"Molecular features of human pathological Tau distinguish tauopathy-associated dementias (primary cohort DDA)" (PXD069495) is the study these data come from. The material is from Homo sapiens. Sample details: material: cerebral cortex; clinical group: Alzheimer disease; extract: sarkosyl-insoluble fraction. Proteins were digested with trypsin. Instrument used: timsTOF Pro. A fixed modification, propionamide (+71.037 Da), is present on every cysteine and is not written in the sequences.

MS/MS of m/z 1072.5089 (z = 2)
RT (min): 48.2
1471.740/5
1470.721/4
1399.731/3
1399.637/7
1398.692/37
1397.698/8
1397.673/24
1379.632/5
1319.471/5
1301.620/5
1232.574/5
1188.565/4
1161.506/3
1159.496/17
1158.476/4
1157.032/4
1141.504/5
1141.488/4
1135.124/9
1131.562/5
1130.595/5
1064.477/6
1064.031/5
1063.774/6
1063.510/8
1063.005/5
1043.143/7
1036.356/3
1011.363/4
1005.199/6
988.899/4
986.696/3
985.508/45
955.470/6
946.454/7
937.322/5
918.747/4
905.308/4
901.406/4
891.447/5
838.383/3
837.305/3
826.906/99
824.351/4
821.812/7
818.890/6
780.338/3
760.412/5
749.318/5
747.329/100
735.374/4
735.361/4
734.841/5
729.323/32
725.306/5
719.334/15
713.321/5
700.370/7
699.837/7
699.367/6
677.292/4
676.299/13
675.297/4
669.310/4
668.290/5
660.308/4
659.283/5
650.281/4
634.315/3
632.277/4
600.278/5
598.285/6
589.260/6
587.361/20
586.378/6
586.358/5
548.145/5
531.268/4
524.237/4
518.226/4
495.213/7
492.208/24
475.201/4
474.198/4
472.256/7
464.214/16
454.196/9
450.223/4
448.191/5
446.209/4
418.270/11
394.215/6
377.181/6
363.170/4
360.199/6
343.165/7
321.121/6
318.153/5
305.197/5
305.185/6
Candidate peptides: {"SFGAEPSAPGGGGSPGACPALGTK": 0.99}
Modified residues: only the fixed ones
Formula: C91H142N26O32S
Calculated mass: 2143.0004 Da
Error: +1.3 ppm
Explained intensity: 51%
Cleavages seen: 12 of 23
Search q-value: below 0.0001
Source protein: Reticulon-3 (RTN3, O95197)
Residues: 17-40
Neutral mass: 2143.003 Da
Peptide ends: one end was not made by the enzyme
Order taken from the database: S1-F2, G3-A4, P9-G10, G11-S14, P15-A17, P19-A20, G22-K24
Matched peaks: 305.185 y3; 418.270 y4; 586.358 y6; 760.412 y7; 985.508 y10; 1397.673 y16; 826.906 y19 2+; 955.470 y22 2+; 363.170 b4; 492.208 b5; 589.260 b6; 676.299 b7; 747.329 b8; 901.406 b10; 1159.496 b14; 946.454 y22-H2O 2+; 474.198 b5-H2O; 729.323 b8-H2O; 1141.488 b14-H2O; 464.214 a5; 719.334 a8; 1063.510 precursor-H2O 2+